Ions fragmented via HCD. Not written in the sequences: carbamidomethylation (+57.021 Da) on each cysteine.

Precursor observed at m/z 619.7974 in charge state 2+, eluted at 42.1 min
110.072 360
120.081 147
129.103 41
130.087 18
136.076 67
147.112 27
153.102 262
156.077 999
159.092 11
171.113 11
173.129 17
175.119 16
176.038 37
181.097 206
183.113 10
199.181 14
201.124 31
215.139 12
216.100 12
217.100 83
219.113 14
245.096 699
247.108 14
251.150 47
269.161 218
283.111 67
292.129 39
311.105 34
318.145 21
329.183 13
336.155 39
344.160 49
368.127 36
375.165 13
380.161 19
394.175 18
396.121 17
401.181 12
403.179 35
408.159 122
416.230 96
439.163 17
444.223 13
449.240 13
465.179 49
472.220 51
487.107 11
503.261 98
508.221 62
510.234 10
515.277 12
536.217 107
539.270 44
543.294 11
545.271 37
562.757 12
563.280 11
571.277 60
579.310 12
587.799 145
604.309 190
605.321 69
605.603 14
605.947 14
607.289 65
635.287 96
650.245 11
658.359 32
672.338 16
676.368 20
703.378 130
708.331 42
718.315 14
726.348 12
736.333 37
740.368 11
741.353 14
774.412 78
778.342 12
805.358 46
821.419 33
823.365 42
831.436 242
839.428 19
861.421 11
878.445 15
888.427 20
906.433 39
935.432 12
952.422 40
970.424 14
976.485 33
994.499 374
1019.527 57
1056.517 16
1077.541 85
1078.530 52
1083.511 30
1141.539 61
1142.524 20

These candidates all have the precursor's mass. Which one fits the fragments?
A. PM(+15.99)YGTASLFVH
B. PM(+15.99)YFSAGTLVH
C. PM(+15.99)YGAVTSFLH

PM(+15.99)YGAVTSFLH, option C.

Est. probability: 0.99
Fragment ions:
110.07	H immonium
120.08	F immonium
136.08	Y immonium
156.08	y1
171.11	int AV
173.13	int VT-CO
181.10	b2-CH4SO
183.11	int VT-H2O
201.12	int VT
217.10	a2
245.10	b2
251.15	y2-H2O
269.16	y2
283.11	int M(+15.99)Y-CO
292.13	int YGA
311.11	int M(+15.99)Y
318.15	int TSF-H2O
329.18	int GAVT
336.16	int TSF
344.16	b3-CH4SO
368.13	int M(+15.99)YG
380.16	a3
401.18	b4-CH4SO
408.16	b3
416.23	y3
439.16	int M(+15.99)YGA
449.24	int TSFL
465.18	b4
472.22	b5-CH4SO
503.26	y4
508.22	a5
536.22	b5
539.27	y10-CH4SO(2+)
571.28	y10(2+)
587.80	precursor-CH4SO(2+)
604.31	y5
607.29	a6
635.29	b6
672.34	b7-CH4SO
703.38	y6
736.33	b7
774.41	y7
805.36	b8-H2O
823.37	b8
831.44	y8
906.43	b9-CH4SO
952.42	b9-H2O
976.49	y9-H2O
994.50	y9
1019.53	b10-CH4SO
1077.54	y10-CH4SO
1083.51	b10
1141.54	y10